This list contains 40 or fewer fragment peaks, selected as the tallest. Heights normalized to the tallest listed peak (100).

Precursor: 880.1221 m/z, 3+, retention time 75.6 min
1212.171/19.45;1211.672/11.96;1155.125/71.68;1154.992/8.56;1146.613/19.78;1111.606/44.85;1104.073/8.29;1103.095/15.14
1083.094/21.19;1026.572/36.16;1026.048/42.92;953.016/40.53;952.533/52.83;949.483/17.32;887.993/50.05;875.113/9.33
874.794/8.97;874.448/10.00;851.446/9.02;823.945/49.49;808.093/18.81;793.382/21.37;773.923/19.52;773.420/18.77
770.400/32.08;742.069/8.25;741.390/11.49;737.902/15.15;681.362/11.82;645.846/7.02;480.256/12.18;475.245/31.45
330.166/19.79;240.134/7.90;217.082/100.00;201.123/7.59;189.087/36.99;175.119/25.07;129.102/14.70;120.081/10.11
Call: SELSGNFEKTALALLDRPSEYAAR (99%)
Modified residues: none
Calculated mass: 2637.3398 Da
Protein match: Annexin A13 (ANXA13, P27216)
Residues: 70-93
Order taken from the database: S1-E2, S4-N6, F7-E8, L14-D16, P18-E20, Y21-A23
Ion assignments:
mz,ion
217.08,b2
887.99,y16^2
823.95,y15^2
1026.05,y18^2
189.09,a2
770.40,y21^3
475.25,y8^2
175.12,y1
793.38,y7
330.17,b3
773.92,y14^2 isotope
808.09,y22^3
773.42,y14^2
949.48,y8
737.90,y13^2
480.26,y4
681.36,y12^2
120.08,immonium F
874.45,p-NH3^3
201.12,int. LS
645.85,y11^2

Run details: This sample is of Homo sapiens origin. enzyme=trypsin. The peptide ions were fragmented by HCD.